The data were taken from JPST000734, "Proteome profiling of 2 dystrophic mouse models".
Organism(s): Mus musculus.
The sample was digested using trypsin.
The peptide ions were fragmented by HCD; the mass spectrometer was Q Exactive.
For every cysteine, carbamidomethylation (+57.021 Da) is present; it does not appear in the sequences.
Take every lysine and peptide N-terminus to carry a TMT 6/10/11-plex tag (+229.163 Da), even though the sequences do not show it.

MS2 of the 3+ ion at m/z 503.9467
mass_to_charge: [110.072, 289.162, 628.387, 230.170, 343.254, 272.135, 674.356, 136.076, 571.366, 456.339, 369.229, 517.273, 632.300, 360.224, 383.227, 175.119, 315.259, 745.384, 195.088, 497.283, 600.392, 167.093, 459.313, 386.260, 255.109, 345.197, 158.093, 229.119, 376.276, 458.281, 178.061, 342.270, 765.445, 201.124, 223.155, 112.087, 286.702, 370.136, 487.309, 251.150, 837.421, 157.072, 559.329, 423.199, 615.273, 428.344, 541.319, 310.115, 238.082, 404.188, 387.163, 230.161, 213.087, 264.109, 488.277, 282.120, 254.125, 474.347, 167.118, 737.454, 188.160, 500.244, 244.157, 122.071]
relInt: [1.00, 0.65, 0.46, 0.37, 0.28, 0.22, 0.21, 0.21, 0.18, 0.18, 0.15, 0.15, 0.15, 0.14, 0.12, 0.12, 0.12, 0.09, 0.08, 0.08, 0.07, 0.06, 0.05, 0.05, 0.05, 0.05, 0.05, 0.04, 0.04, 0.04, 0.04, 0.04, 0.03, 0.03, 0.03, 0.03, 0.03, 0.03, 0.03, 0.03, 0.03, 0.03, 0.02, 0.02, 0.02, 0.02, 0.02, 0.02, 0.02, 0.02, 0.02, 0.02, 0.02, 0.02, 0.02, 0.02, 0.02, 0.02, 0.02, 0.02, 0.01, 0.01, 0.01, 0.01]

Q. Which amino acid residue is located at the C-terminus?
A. Arginine (R)

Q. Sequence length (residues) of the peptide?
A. 11 residues long.

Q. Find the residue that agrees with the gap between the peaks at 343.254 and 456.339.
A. The step is 113.085; leucine or isoleucine (L/I) has residue mass 113.084 and matches it.

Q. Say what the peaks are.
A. 175.119 = y1 +R, 289.162 = y2 +N, 404.188 = y3 +D, 517.273 = y4 +L, 632.300 = y5 +D, 745.384 = y6 +L, 343.254 = b1 +I, 456.339 = b2 +I, 571.366 = b3 +N(deam), 628.387 = b4 +G, 765.445 = b5 +H, 383.227 = b5++, 497.283 = b7++ +LD, 158.093 = y1-NH3, 272.135 = y2-NH3, 387.163 = y3-NH3, 500.244 = y4-NH3, 615.273 = y5-NH3, 488.277 = b7-H2O++, 315.259 = a1, 428.344 = a2, 600.392 = a4, 737.454 = a5, 167.093 = int GH-CO, 195.088 = int GH, 201.124 = int IN(deam)-CO, 223.155 = int HL-CO, 229.119 = int IN(deam), 251.150 = int HL, 310.115 = int N(deam)GH, 423.199 = int IN(deam)GH, 110.072 = Imm-H, 112.087 = Imm-R-NH3, 230.170 = tag ion

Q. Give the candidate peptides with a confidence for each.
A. IIN(deam)GHLDLDNR
Confidence: secure, 99%

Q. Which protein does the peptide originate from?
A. E3 UFM1-protein ligase 1 (Ufl1, Q8CCJ3), residues 164 to 174.

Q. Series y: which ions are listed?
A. y1, y2, y3, y4, y5 and y6.

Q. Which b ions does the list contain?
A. b1, b2, b3, b4, b5 and b7.

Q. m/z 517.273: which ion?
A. The ion at m/z 517.273 is y4, corresponding to the last 4 residues (LDNR), charge 1+.